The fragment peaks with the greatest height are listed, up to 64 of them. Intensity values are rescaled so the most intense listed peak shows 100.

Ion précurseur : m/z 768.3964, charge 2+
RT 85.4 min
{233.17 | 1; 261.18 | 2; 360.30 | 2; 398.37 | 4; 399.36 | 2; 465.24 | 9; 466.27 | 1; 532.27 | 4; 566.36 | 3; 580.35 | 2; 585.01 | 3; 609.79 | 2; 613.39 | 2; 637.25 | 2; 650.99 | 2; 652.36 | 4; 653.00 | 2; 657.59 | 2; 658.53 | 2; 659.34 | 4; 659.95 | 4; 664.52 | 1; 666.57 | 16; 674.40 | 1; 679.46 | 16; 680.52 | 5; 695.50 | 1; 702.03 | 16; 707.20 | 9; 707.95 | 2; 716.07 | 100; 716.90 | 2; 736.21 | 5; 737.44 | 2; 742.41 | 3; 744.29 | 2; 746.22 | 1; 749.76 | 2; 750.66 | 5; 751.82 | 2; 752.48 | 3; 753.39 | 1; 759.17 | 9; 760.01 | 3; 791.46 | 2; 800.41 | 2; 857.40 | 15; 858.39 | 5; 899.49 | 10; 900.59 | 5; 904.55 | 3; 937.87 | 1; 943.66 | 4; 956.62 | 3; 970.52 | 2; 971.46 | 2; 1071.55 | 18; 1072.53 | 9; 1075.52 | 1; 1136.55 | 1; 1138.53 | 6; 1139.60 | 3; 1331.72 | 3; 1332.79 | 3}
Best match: RQLPAIGYGDPYVS (confidence 0.99)
Modifications: none | Elemental formula: C70H106N18O21 | Error: +0.2 ppm | Bonds covered: 8 of 13 | Measured neutral mass: 1534.778 Da | Order taken from the database: R1-L3, P4-A5, G7-Y8, P11-Y12
Annotated peaks: b3 = 398.37 | b3 M+1 = 399.36 | y4 = 465.24 | y4 M+1 = 466.27 | b5 = 566.36 | y6 = 637.25 | b12(2+) = 666.57 | b6 = 679.46 | b6 M+1 = 680.52 | b13(2+) = 716.07 | p-H2O(2+) = 759.17 | y8 = 857.40 | y8 M+1 = 858.39 | b8 = 899.49 | b8 M+1 = 900.59 | b9 = 956.62 | b10 = 1071.55 | b10 M+1 = 1072.53 | y11 = 1138.53 | y11 M+1 = 1139.60 | b12 = 1331.72 | b12 M+1 = 1332.79

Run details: The sample is from Magallana gigas. Sample conditions: material: gill mitochondria; extract: phosphoprotein-enriched mitochondrial proteins. The digest was prepared with trypsin. For these spectra the fragmentation method was CID. Expect fragment mass errors of up to 0.5 m/z.